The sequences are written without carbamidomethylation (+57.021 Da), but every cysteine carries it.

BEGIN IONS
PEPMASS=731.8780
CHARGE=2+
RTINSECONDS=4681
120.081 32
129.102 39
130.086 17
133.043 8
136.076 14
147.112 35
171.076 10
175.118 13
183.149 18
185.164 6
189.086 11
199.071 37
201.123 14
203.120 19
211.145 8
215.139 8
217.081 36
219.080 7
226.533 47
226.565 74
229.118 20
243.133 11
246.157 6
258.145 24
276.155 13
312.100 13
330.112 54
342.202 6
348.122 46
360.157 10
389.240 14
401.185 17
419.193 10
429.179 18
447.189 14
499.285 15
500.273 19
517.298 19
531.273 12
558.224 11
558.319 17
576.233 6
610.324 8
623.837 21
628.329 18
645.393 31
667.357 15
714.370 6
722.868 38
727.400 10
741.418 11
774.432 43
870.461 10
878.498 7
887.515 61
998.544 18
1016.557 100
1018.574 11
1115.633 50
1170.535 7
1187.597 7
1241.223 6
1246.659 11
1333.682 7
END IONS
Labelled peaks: 129.102 is y1-H2O, 130.086 is y1-NH3, 147.112 is y1, 189.086 is a2, 199.071 is b2-H2O, 201.123 is int(VE-CO), 215.139 is int(EI-CO), 217.081 is b2, 219.080 is int(SM), 229.118 is int(VE), 243.133 is int(EI), 258.145 is y2-H2O, 276.155 is y2, 330.112 is b3-H2O, 342.202 is int(VEI), 348.122 is b3, 360.157 is int(MVE), 389.240 is y3, 419.193 is a4, 429.179 is b4-H2O, 447.189 is b4, 499.285 is y4-H2O, 500.273 is y4-NH3, 517.298 is y4, 558.224 is b5-H2O, 558.319 is y9++, 576.233 is b5, 623.837 is y10++, 645.393 is y5, 667.357 is y11++, 722.868 is precursor-H2O++, 774.432 is y6, 887.515 is y7, 998.544 is y8-H2O, 1016.557 is y8, 1115.633 is y9, 1187.597 is b10, 1246.659 is y10, 1333.682 is y11
Assignment: ESMVEIEKQLEK
ID confidence: confident, 99%
Modified residues: none; Monoisotopic mass: 1461.7385 Da; Precursor error: +2.0 ppm; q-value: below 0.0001; Protein's organism: Fervidobacterium pennivorans; Observed mass: 1461.741 Da; Cleavage: one end was not made by the enzyme

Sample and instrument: Sample: Fervidobacterium pennivorans DSM 9078. Experimental condition: strain: DSM 9078; genome: CP003260. Proteolysis was carried out with trypsin. Analysis was carried out on Orbitrap Exploris 480.